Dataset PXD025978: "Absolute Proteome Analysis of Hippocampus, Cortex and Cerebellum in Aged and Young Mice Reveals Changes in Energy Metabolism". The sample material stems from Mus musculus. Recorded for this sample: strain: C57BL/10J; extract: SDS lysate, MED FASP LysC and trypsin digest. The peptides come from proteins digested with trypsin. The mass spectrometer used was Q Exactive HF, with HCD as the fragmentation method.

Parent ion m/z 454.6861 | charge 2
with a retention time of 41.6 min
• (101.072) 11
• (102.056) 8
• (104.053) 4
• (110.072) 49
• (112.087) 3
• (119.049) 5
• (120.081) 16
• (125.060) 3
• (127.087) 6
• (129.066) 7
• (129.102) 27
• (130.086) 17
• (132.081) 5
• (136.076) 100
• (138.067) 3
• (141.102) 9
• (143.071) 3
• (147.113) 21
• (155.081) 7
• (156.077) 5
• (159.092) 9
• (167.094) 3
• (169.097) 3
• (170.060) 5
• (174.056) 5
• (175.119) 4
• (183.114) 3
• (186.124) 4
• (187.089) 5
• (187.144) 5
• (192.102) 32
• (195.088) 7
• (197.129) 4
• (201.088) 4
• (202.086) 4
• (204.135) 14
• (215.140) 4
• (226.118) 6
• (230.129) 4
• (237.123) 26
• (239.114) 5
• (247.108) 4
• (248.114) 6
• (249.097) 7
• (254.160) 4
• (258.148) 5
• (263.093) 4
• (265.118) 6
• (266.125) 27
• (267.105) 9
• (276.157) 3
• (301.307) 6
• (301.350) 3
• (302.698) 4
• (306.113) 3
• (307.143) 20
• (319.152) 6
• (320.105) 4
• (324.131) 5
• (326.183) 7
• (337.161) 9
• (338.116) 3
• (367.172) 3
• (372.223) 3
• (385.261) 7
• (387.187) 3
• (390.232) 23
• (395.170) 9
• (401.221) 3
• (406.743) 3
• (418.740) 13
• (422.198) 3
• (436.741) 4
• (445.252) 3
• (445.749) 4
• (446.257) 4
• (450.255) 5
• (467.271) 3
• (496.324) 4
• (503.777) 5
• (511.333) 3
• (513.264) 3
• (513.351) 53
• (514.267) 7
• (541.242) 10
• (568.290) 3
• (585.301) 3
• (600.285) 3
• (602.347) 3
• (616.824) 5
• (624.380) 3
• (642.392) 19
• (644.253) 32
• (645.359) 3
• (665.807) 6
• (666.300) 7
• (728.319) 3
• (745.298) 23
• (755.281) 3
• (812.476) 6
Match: YTCSFCGK
Conf.: 0.99
Modified residues: none
Chemical formula: C39H57N9O12S2
Calculated mass: 907.3568 Da
Precursor error: +0.9 ppm
Bond coverage: 6 of 7
Residues the ladder does not order: S4-F5
Matched peaks:
y1	147.113
y2	204.135
y3	307.143
y5	541.242
y6	644.253
y7	745.298
b2	265.118
y1-18	129.102
y1-17	130.086
y2-18	186.124
b2-18	247.108
a2	237.123
internal CSF-18	320.105
internal CSF	338.116
imm(F)	120.081
imm(Y)	136.076